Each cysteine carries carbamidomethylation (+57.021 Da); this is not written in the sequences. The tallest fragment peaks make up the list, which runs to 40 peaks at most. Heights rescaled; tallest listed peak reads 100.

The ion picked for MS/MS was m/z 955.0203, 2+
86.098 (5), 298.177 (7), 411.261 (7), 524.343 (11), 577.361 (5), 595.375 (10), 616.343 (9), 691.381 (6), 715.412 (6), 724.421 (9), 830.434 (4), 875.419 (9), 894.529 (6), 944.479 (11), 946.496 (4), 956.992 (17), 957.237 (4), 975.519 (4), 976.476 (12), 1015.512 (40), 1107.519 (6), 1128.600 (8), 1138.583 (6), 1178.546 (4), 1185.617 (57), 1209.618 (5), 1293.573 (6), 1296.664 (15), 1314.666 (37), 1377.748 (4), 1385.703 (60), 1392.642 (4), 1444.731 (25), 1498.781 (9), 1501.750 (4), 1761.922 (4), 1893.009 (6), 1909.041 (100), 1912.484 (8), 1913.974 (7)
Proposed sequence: TPVLLAEGLANDVAEQLR
Match probability: 99%
Modified residues: none
Chemical formula: C83H141N23O28
Monoisotopic mass: 1908.0316 Da
Precursor error: -2.9 ppm
Explained intensity: 75%
Backbone bonds with an ion: 11 of 17
Explained peaks:
86.098 5 L/I immonium
298.177 7 b3
411.261 7 b4
524.343 11 b5
577.361 5 b6-H2O
595.375 10 b6
616.343 9 y5
691.381 6 unknown
715.412 6 y6
724.421 9 b7
830.434 4 y7
875.419 9 unknown
894.529 6 b9
944.479 11 y8
946.496 4 precursor-NH3²⁺
956.992 17 unknown
957.237 4 unknown
975.519 4 unknown
976.476 12 unknown
1015.512 40 y9
1107.519 6 unknown
1128.600 8 y10
1138.583 6 unknown
1178.546 4 unknown
1185.617 57 y11
1209.618 5 unknown
1293.573 6 unknown
1296.664 15 y12-H2O
1314.666 37 y12
1377.748 4 unknown
1385.703 60 y13
1392.642 4 unknown
1444.731 25 unknown
1498.781 9 y14
1501.750 4 unknown
1761.922 4 unknown
1893.009 6 unknown
1909.041 100 precursor
1912.484 8 unknown
1913.974 7 unknown

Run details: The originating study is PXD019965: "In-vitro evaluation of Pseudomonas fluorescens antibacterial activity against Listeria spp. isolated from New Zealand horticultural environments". The sample originates from Pseudomonas fluorescens. Sample conditions: material: cells; medium: BHI broth; time: 24 h growth; extract: whole-cell lysate, tryptic digest. Proteins were subjected to digestion with trypsin. Tandem mass spectra were obtained on TripleTOF 6600.